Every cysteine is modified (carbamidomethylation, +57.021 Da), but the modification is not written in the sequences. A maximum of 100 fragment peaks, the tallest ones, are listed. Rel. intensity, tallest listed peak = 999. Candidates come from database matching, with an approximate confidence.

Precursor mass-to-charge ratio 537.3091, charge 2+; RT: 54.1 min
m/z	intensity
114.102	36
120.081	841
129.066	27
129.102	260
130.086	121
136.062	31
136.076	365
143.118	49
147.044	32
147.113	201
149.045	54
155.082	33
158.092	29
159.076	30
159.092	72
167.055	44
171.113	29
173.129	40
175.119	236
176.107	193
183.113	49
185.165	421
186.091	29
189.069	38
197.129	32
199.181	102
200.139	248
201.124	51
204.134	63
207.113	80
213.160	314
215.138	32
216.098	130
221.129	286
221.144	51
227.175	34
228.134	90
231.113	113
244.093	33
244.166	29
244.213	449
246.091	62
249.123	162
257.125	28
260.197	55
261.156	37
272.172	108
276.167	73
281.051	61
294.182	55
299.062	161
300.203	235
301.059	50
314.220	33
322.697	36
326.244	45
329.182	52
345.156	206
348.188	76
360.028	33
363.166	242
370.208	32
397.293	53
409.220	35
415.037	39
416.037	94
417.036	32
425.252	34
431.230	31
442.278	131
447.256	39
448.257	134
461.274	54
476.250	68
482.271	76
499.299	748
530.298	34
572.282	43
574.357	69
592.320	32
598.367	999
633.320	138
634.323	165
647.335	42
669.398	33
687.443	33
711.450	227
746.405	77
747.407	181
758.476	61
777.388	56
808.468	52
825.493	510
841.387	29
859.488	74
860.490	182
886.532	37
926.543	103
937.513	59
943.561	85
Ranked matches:
1) FTNIVGPGIR - 99%
Mods: none
Formula: C49H80N14O13
Calculated mass: 1072.6029 Da
Cleavages seen: 7 of 9
From protein: Uncharacterized protein (EHI_146110, C4M3Q5)
Residues the ladder does not order: P7-I9
Annotated peaks: 598.367 is y6 | 120.081 is immonium F | 499.299 is y5 | 825.493 is y8 | 221.129 is a2 | 200.139 is int(NI-CO) | 363.166 is b3 | 175.119 is y1 | 711.450 is y7 | 345.156 is b3-H2O | 249.123 is b2 | 448.257 is a4 | 442.278 is y4 | 216.098 is int(TN) | 231.113 is b2-H2O | 926.543 is y9 | 228.134 is int(NI) | 482.271 is y5-NH3 | 476.250 is b4 | 808.468 is y8-NH3 | 329.182 is int(TNI) | 143.118 is int(GI-CO) | 425.252 is y4-NH3 | 155.082 is int(GP) | 158.092 is y1-NH3 | 171.113 is int(GI)
Further peaks fit a co-eluting peptide: LVIIGESGVGK [z=2] - 147.113 is y1 | 204.134 is y2 | 213.160 is b2 | 326.244 is b3 | 447.256 is y5 | 633.320 is y7 | 746.405 is y8 | 859.488 is y9

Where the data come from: Species sampled: Entamoeba histolytica HM-1:IMSS. Conditions of this sample: strain: HM-1:IMSS; material: trophozoites; genotype: empty vector (pEhEx-HA mock); treatment: DSP crosslinking; medium: BIS medium; extract: anti-HA co-immunoprecipitation eluate. Digest: trypsin. The data come from Orbitrap Fusion Lumos.